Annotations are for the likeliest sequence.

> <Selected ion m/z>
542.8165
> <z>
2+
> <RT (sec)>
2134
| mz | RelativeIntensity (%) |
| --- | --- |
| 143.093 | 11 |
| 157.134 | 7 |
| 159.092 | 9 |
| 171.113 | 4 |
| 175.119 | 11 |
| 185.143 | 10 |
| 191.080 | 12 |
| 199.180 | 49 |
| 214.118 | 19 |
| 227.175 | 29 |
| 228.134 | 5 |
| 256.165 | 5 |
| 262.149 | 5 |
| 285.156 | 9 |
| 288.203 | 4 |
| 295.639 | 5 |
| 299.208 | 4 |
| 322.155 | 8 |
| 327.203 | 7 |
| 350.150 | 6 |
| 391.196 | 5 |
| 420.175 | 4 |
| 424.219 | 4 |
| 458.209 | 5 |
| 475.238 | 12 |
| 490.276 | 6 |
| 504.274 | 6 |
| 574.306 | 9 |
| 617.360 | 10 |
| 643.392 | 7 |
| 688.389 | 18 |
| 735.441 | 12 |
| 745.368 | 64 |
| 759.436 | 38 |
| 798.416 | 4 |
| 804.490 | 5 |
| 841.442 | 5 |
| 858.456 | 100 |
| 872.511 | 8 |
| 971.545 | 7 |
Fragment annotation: 175.119 -> y1 +R, 475.238 -> y3 +WN, 574.306 -> y4 +V, 745.368 -> y6 +GN, 858.456 -> y7 +L, 971.545 -> y8 +L, 227.175 -> b2 +LL, 458.209 -> y3-NH3, 841.442 -> y7-NH3, 199.180 -> a2, 171.113 -> int LG, 285.156 -> int LGN, 159.092 -> immonium W
Top hit: LLLGNVWNR
ID confidence: high, 99%
Modifications: none | Formula: C50H81N15O12 | Intensity explained: 57% | Bond coverage: 6 of 8 | From protein: Small ribosomal subunit protein uS4m (RPS4, Q31708) | Organism: Arabidopsis thaliana | Observed mass: 1083.618 Da | Order taken from the database: G4-N5, W7-N8
Looks chimeric with: AAAIAAILESR, 2+, precursor 543.32. Ions: 214.118 -> b3, 262.149 -> y2, 327.203 -> b4, 504.274 -> y4, 617.360 -> y5, 759.436 -> y7

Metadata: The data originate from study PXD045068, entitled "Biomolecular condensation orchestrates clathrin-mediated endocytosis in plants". The biological source of the sample is Arabidopsis thaliana. Sample details: strain: PSB-D; material: cell suspension culture. The protease used was trypsin. Spectra were acquired on Q Exactive.